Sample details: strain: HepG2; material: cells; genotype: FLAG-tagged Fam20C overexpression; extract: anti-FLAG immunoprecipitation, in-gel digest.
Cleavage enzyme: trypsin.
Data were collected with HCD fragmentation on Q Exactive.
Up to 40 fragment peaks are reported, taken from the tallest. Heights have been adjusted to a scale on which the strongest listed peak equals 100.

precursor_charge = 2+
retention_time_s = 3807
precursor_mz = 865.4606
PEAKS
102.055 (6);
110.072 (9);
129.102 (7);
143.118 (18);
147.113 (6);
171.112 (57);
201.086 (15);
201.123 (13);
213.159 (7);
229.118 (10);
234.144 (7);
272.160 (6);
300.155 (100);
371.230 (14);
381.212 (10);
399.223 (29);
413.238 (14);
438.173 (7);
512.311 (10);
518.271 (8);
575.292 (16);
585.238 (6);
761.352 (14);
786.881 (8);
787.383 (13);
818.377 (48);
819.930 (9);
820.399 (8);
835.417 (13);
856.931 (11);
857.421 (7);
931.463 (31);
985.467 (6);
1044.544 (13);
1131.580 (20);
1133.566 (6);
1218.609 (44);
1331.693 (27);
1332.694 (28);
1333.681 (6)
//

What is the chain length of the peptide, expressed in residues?
The peptide has 17 residues.

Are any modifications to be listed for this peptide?
Nope.

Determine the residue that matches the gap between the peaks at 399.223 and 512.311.
Gap of 113.088 observed, consistent with residue mass 113.084 for leucine or isoleucine (L/I).

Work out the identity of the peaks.
147.113 -> y(1), 234.144 -> y(2), 381.212 -> y(3), 518.271 -> y(4), 575.292 -> y(5), 761.352 -> y(7), 818.377 -> y(8), 931.463 -> y(9), 1044.544 -> y(10), 1131.580 -> y(11), 1218.609 -> y(12), 1331.693 -> y(13), 171.112 -> b(2), 300.155 -> b(3), 399.223 -> b(4), 512.311 -> b(5), 129.102 -> y(1)-H2O, 143.118 -> a(2), 272.160 -> a(3), 371.230 -> a(4), 201.086 -> internal AE, 201.123 -> internal LS, 213.159 -> internal VL, 229.118 -> internal EV, 413.238 -> internal AEVL, 102.055 -> immonium E, 110.072 -> immonium H, 1332.694 -> y(13) iso1

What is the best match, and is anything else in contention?
VAEVLSSLLGGEGHFSK
Probability: 0.99
Also possible: none found

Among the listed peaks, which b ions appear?
b2, b3, b4 and b5.

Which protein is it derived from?
FAST kinase domain-containing protein 2, mitochondrial (FASTKD2, Q9NYY8), residues 578 to 594.

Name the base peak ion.
The ion b(3) gives the peak at m/z 300.155; it corresponds to the first 3 residues (VAE), charge 1+.